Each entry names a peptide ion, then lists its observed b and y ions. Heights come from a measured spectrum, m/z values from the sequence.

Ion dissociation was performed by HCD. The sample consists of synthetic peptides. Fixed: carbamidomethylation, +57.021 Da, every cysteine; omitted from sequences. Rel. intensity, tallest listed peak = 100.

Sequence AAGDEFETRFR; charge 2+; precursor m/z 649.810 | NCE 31
143.081 16 b2
175.119 19 y1
200.103 6 b3
315.130 8 b4
322.187 9 y2
428.227 25 y6 2+
444.173 3 b5
492.749 100 y7 2+
550.262 6 y8 2+
578.773 14 y9 2+
579.336 10 y4
614.291 15 y10 2+
708.379 2 y5
855.447 2 y6
977.432 9 b9
984.490 2 y7
1124.501 3 b10
1156.538 2 y9

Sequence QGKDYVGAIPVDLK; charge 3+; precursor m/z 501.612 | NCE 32
147.113 6 y1
260.197 21 y2
286.176 16 y5 2+
342.718 2 y6 2+
374.685 1 b7 2+
375.224 13 y3
410.203 3 b8 2+
429.209 2 b4
474.292 6 y4
571.345 100 y5
592.273 5 b5
684.429 7 y6
691.341 3 b6
748.362 4 b7
755.466 2 y7
812.488 16 y8
819.400 16 b8

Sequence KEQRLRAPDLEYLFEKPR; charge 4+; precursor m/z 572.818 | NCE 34
175.119 15 y1
200.637 2 y3 2+
265.158 1 y4 2+
272.172 18 y2
338.692 19 y5 2+
365.540 5 b9 3+
395.235 7 y6 2+
400.267 26 y3
441.767 1 b7 2+
446.249 10 b11 3+
476.766 3 y7 2+
500.604 3 b12 3+
529.309 46 y4
541.287 1 y8 2+
547.807 36 b9 2+
604.349 13 b10 2+
668.870 100 b11 2+
676.378 67 y5
677.709 1 y16 3+
750.402 60 b12 2+
789.462 11 y6
806.944 25 b13 2+
880.478 3 b14 2+
944.999 4 b15 2+
952.525 3 y7

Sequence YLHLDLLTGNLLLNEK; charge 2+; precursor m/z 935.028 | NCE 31
147.113 7 y1
276.155 11 y2
277.155 1 b2
390.198 29 y3
414.214 100 b3
503.282 29 y4
527.298 15 b4
570.806 2 b10 2+
616.366 16 y5
627.348 11 b11 2+
642.325 32 b5
728.424 2 y13 2+
729.451 7 y6
755.409 29 b6
796.954 47 y14 2+
797.454 30 b14 2+
843.493 7 y7
853.496 2 y15 2+
868.493 24 b7
900.515 22 y8
969.540 9 b8
1001.563 39 y9
1114.647 28 y10
1140.605 14 b10
1227.731 18 y11
1253.689 12 b11
1342.758 43 y12
1366.773 9 b12
1455.842 24 y13
1479.857 2 b13
1593.900 2 b14